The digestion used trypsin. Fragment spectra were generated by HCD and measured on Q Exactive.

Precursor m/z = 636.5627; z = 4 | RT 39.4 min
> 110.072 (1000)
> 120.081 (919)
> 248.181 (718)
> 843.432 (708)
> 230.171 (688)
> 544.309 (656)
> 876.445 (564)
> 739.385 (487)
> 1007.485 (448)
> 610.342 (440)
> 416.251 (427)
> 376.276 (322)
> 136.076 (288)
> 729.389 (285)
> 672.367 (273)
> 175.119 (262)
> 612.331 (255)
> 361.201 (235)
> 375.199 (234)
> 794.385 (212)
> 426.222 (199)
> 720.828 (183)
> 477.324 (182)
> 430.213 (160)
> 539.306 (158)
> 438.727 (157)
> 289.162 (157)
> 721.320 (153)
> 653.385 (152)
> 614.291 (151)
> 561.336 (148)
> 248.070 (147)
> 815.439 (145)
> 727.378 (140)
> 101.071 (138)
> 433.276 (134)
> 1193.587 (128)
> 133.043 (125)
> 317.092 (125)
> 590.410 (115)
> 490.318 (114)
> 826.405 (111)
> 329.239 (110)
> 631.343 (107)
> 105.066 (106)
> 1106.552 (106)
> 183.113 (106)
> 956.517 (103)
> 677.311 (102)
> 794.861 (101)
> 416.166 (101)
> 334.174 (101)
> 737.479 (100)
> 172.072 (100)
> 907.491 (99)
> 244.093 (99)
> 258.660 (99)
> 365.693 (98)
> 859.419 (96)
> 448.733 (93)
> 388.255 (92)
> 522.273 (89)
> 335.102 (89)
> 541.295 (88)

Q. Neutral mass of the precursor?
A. That works out to 2542.222 Da: (m/z − 1.00728) × 4.

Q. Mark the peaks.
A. y1 +R = 175.119, y2 +N = 289.162, y3 +H = 426.222, y4 +L = 539.306, y5 +A = 610.342, y6 +E = 739.385, y7 +H = 876.445, y7++ = 438.727, y8 +M = 1007.485, y9 +V = 1106.552, y10 +S = 1193.587, y11++ +C(cam) = 677.311, y12++ +S = 720.828, b1 +(tmt)-W = 416.251, b2 +Q = 544.309, b3 +Q = 672.367, b4 +G = 729.389, b5 +N = 843.432, b6 +I = 956.517, y7-NH3 = 859.419, y7-NH3++ = 430.213, b5-NH3 = 826.405, a1 = 388.255, a5 = 815.439, int GN = 172.072, int SC(cam) = 248.070, int SC(cam)S-H2O = 317.092, int SC(cam)S = 335.102, imm Q = 101.071, imm H = 110.072, imm F = 120.081, imm C(cam) = 133.043, intact tag = 230.171

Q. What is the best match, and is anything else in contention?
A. (tmt)-WQQGNIFSC(cam)SVMHEALHNR - high

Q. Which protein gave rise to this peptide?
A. Immunoglobulin heavy constant gamma 3 (IGHG3, P01860), residues 347 to 365.

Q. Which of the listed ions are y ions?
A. y1, y2, y3, y4, y5, y6, y7, y8, y9, y10, y11 and y12.

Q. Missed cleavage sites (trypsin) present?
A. The peptide contains none.